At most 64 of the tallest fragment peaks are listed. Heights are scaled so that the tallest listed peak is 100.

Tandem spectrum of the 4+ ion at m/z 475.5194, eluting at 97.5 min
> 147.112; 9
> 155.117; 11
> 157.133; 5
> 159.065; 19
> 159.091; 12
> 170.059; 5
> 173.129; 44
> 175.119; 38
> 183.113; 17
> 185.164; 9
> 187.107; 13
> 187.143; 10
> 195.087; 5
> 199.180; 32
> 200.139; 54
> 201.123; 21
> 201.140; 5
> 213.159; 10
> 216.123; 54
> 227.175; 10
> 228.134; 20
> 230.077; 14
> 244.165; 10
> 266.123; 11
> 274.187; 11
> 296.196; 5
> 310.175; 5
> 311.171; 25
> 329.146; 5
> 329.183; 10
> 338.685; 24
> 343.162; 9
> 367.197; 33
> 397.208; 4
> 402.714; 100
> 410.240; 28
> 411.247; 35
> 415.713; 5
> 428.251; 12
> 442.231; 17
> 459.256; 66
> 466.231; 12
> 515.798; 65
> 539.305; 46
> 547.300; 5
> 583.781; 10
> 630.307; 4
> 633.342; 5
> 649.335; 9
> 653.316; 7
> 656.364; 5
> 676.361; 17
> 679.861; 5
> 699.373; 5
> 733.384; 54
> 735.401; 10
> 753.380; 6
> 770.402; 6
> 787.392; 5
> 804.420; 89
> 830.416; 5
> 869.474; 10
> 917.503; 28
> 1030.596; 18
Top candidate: NLTVLDNVLIAGHQHVR
Confidence: 99%
Modifications: none
Bonds covered: 15 of 16
Source protein: High-affinity branched-chain amino acid ABC transporter ATP-binding protein LivG (livG, A0A1Z3N534)
Protein positions: 99-115
Measured neutral mass: 1898.048 Da
Order taken from the database: N1-L2
Assignments:
y1 +R	175.12
y2 +V	274.19
y3 +H	411.25
y4 +Q	539.31
y5 +H	676.36
y5++	338.69
y6 +G	733.38
y6++	367.20
y7 +A	804.42
y7++	402.71
y8 +I	917.50
y8++	459.26
y9 +L	1030.60
y9++	515.80
y12++ +DNV	679.86
b2 +NL	228.13
b3 +T	329.18
b4 +V	428.25
b6 +LD	656.36
b7 +N	770.40
b8 +V	869.47
y7-NH3	787.39
b3-H2O	311.17
b4-H2O	410.24
b7-NH3	753.38
a2	200.14
TV-CO internal	173.13
TV-H2O internal	183.11
VL-CO internal	185.16
GH internal	195.09
LI-CO internal	199.18
TV internal	201.12
VL internal	213.16
LI internal	227.18
DN internal	230.08
HQ internal	266.12
DNV internal	329.15
LDN internal	343.16
VLDN internal	442.23
a2 M+1	201.14

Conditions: The sample: organism: Bdellovibrio bacteriovorus; material: cells; extract: whole cell extract; method: Q Exactive, HCD, 120 min gradient. Digestion was done with trypsin. Fragmentation by HCD.